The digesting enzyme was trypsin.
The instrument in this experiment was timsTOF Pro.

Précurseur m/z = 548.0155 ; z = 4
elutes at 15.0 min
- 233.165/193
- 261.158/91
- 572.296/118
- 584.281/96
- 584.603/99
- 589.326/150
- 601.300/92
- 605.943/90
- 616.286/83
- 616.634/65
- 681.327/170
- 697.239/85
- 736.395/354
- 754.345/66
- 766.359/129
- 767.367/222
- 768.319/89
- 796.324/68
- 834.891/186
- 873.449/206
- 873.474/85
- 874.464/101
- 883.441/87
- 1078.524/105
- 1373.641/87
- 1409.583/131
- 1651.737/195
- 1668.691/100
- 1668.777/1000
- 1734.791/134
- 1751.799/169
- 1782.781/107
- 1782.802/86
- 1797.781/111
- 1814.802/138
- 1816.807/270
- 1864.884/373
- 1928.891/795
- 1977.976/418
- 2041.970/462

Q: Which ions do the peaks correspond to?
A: 589.326 [y5]; 736.395 [y6 +F]; 873.449 [y7 +H]; 601.300 [y10++ +DNV]; 1373.641 [y12 +GD]; 766.359 [y14++ +GT]; 1668.777 [y15 +H]; 834.891 [y15++]; 605.943 [y16+++ +M(+15.99)]; 1928.891 [y17 +L]; 2041.970 [y18 +L]; 681.327 [y18+++]; 261.158 [b2 +FL]; 572.296 [y5-NH3]; 1651.737 [y15-NH3]; 1751.799 [y16-CH4SO]; 1797.781 [y16-H2O]; 1864.884 [y17-CH4SO]; 1977.976 [y18-CH4SO]; 233.165 [a2]

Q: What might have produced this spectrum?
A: FLLM(+15.99)HGTGDDNVHFQNSLK, probability 0.99

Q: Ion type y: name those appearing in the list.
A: y5, y6, y7, y10, y12, y14, y15, y16, y17 and y18.

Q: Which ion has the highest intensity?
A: You are looking at y15 at m/z 1668.777, which corresponds to the last 15 residues (HGTGDDNVHFQNSLK), charge 1+.

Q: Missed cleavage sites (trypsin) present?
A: No.